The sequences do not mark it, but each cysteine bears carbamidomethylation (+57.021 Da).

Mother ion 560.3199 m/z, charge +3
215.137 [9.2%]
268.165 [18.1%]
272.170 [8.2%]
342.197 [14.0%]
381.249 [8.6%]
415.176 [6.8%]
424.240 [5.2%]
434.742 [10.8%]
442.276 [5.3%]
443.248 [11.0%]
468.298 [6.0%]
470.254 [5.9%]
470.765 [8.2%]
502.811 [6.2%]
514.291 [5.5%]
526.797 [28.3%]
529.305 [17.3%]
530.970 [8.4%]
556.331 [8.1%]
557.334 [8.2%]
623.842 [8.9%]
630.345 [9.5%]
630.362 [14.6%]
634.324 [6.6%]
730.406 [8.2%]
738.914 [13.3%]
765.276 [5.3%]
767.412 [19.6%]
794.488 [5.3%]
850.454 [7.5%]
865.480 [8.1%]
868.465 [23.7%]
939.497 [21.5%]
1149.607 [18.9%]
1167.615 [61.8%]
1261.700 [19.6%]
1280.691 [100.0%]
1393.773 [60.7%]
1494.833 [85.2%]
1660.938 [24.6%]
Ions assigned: y2 +PR (272.17); y4 +GL (442.28); y5 +S (529.31); y6 +T (630.36); y7 +H (767.41); y8 +T (868.47); y8++ (434.74); y9 +A (939.50); y9++ (470.25); y10++ +L (526.80); y11 +D (1167.62); y12 +I (1280.69); y13 +L (1393.77); y14 +T (1494.83); y8-H2O (850.45); y11-H2O (1149.61); y14-H2O++ (738.91); b3-H2O (268.17); b4-H2O (381.25); IT internal (215.14); TLID internal (443.25)
Call: AITLIDLATHTSGLPR (prob. 0.90) / AITLLDLATHTSGLPR (prob. 0.05)
I/L variants: identical fragment masses.
PTMs: none | Error: -2.1 ppm | Cleavages seen: 12 of 15 | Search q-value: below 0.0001 | Source protein: Beta-lactamase family protein (CCNA_03603, A0A0H3CDJ1) | Location: 139-154 | Species: Caulobacter vibrioides | Precursor neutral mass: 1677.938 Da

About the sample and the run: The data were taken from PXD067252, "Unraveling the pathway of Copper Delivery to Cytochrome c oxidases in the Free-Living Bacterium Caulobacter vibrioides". Organism: Caulobacter vibrioides NA1000. The protease here was trypsin. Instrument used: timsTOF Pro.